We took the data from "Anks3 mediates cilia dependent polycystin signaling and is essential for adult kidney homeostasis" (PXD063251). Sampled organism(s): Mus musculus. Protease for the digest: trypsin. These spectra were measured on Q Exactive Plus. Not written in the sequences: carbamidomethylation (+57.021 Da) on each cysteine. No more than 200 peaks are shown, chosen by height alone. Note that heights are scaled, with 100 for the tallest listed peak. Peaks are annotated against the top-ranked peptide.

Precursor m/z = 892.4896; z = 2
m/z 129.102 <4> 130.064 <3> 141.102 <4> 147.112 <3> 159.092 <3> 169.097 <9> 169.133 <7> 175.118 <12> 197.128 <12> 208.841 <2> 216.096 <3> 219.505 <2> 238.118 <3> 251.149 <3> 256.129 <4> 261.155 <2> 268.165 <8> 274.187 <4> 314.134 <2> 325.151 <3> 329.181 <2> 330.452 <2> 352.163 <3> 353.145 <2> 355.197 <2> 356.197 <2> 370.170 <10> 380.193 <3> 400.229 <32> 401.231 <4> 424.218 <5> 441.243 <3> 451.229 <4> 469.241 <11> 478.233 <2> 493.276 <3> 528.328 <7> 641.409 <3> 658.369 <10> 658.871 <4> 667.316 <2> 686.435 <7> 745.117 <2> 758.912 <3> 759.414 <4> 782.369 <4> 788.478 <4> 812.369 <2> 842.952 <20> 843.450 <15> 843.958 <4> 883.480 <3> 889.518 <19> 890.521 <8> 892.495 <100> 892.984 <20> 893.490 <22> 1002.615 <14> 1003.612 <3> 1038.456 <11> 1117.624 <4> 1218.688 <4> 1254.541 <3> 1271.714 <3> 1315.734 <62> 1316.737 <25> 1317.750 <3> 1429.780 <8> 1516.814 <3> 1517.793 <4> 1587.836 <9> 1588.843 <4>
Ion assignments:
175.118  y(1) +R
400.229  y(3) +PQ
528.328  y(4) +K
641.409  y(5) +L
788.478  y(6) +F
889.518  y(7) +T
1002.615  y(8) +I
1117.624  y(9) +D
1218.688  y(10) +T
1315.734  y(11) +P
658.369  y(11) 2+
1429.780  y(12) +N
1516.814  y(13) +S
758.912  y(13) 2+
1587.836  y(14) +A
842.952  y(15) 2+ +P
197.128  b(2) +VP
268.165  b(3) +A
355.197  b(4) +S
469.241  b(5) +N
782.369  b(8) +PTD
451.229  b(5)-H2O
169.133  a(2)
441.243  a(5)
883.480  prec-H2O 2+
141.102  int PA-CO
169.097  int PA
238.118  int PAS-H2O
256.129  int PAS
314.134  int PTD
370.170  int PASN
401.231  y(3) isotope
658.871  y(11) 2+ isotope
759.414  y(13) 2+ isotope
843.450  y(15) 2+ isotope
843.958  y(15) 2+ 2nd isotope
890.521  y(7) isotope
1003.612  y(8) isotope
1316.737  y(11) isotope
1317.750  y(11) 2nd isotope
1588.843  y(14) isotope
Sequences that fit:
1. VPASNPTDITFLKPQR: near certain
Molecular formula: C80H130N22O24; Precursor error: +1.0 ppm; Explained intensity: 62%; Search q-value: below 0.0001; From protein: Protein cordon-bleu (Cobl, Q5NBX1); Measured neutral mass: 1782.965 Da